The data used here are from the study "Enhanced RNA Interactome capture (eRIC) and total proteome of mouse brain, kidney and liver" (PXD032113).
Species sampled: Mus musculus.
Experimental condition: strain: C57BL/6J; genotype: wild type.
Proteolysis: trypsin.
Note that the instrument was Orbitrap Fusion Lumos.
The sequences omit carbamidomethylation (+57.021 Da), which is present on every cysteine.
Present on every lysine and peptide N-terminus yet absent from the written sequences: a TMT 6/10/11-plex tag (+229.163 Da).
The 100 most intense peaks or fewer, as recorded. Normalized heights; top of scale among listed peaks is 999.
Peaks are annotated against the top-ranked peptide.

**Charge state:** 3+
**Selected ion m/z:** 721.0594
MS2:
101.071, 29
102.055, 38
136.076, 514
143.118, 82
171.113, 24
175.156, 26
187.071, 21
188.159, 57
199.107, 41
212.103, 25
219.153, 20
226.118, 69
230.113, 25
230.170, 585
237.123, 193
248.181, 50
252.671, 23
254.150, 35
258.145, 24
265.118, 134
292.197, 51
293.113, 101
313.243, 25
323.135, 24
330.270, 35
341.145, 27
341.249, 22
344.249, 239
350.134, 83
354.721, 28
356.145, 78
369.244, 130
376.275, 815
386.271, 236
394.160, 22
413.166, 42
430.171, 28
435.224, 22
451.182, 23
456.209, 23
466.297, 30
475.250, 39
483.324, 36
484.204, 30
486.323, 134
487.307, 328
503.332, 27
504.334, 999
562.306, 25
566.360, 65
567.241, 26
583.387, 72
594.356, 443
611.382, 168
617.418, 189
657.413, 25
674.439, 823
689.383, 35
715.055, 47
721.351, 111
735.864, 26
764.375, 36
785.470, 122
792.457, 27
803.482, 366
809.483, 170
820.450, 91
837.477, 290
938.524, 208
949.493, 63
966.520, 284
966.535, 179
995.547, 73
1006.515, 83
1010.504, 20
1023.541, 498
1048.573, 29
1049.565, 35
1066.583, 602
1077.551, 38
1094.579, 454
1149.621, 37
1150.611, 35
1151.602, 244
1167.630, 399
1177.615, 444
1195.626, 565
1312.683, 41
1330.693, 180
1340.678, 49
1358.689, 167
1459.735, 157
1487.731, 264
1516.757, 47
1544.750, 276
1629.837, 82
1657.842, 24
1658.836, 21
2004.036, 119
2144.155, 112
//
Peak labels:
ion	m/z
y2	504.334
y4	674.439
y1	376.275
a8	1066.583
cleaved tag	230.170
b9	1195.626
Imm-Y	136.076
b7	1023.541
b8	1094.579
b9-18	1177.615
b3-17	594.356
a9	1167.630
y5	803.482
y2-17	487.307
b5	837.477
b6	966.520
b12	1544.750
b11	1487.731
b1	386.271
a6	938.524
internal TY-28	237.123
y3	617.418
a10	1330.693
a5	809.483
b3	611.382
b10	1358.689
a11	1459.735
y2-18	486.323
internal TY	265.118
y5-18	785.470
internal YE	293.113
b5-17	820.450
internal YEG	350.134
b7-17	1006.515
internal GI-28	143.118
a13	1629.837
internal PEE	356.145
a7	995.547
a3	583.387
internal PQ	226.118
b6-17	949.493
b10-18	1340.678
prec-18(3+)	715.055
a12	1516.757
internal PEEG	413.166
b6-17(2+)	475.250
Imm-E	102.055
b8-17	1077.551
b2	483.324
internal QPEE	484.204
b2-17	466.297
Imm-Q	101.071
b4(2+)	354.721
y4-17	657.413
internal GAT-18	212.103
internal GAT	230.113
internal GI	171.113
b13	1657.842
y2(2+)	252.671
internal TYEG	451.182
internal TYE	394.160
internal EG	187.071
b13 M+1	1658.836
Suggested sequence: RPQPEEGATYEGIQK (very strong)
Modifications: only the fixed ones
Molecular formula: C89[13C]8H155N23[15N]2O30
Calculated mass: 2160.1581 Da
Mass error: -0.8 ppm
Explained intensity: 86%
Bond coverage: 14 of 14
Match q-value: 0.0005
From protein: Cytosolic 10-formyltetrahydrofolate dehydrogenase (Aldh1l1, Q8R0Y6)
Location: 191-205
Taxon: Mus musculus
Precursor neutral mass: 2160.156 Da